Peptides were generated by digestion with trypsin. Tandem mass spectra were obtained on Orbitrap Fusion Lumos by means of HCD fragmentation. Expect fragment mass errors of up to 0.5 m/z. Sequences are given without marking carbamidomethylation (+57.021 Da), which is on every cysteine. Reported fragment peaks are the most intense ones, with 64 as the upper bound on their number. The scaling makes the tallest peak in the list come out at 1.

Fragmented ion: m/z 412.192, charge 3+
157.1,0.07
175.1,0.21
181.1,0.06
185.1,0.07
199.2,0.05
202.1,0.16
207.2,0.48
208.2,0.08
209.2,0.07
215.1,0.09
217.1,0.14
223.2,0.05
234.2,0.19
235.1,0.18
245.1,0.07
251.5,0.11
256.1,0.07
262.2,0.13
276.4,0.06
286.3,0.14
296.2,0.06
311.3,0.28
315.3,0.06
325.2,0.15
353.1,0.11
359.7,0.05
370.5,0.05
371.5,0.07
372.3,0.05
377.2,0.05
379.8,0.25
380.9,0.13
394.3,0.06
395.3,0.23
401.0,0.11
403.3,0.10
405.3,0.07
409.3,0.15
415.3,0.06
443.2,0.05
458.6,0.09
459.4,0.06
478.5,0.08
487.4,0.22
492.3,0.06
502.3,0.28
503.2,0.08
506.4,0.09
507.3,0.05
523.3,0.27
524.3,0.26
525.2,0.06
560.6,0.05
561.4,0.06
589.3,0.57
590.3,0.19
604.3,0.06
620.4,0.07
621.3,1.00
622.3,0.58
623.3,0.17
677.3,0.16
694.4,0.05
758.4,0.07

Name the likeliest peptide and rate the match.
NFGSAHPEGYR (99%)

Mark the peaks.
y1+ = 175.1, a2+ = 234.2, b2-NH3+ = 245.1, b2+ = 262.2, y5++ = 311.3, y6++ = 379.8, y3+ = 395.3, y7++ = 415.3, y8++ = 458.6, y9++ = 487.4, y4+ = 524.3, y4+ iso1 = 525.2, y5-NH3+ = 604.3, y5+ = 621.3, y6+ = 758.4